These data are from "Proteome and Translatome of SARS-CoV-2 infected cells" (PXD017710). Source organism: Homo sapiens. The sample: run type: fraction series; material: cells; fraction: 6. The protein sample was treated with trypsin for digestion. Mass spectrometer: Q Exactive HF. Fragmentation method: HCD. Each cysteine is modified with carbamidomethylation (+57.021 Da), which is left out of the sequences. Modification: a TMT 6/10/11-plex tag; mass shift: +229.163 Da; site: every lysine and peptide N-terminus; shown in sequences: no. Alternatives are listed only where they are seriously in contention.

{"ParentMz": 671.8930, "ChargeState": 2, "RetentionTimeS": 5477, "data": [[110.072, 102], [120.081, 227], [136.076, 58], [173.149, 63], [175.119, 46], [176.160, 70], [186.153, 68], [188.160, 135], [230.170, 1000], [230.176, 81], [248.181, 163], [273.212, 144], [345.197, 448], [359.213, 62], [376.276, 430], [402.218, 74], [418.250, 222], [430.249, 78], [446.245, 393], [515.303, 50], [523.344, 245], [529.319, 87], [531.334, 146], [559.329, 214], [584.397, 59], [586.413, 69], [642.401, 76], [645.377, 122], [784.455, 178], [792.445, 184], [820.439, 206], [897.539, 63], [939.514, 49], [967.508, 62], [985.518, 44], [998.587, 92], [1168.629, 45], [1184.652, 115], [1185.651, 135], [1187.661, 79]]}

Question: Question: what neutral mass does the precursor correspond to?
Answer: 1341.771 Da = 2 × (m/z − 1.00728).

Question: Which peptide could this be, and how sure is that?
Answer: DTLNFFK (0.98)

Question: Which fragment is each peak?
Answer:
- 230.170: cleaved tag
- 345.197: b1
- 376.276: y1
- 446.245: b2
- 523.344: y2
- 120.081: immonium F
- 418.250: a2
- 559.329: b3
- 820.439: b5
- 792.445: a5
- 784.455: y4
- 531.334: a3
- 998.587: y6
- 897.539: y5
- 967.508: b6
- 939.514: a6

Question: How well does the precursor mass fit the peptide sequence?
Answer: The calculated value is m/z 671.8922, and the resulting error is +1.2 ppm.

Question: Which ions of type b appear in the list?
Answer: b1, b2, b3, b5 and b6.

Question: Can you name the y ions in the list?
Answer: y1, y2, y4, y5 and y6.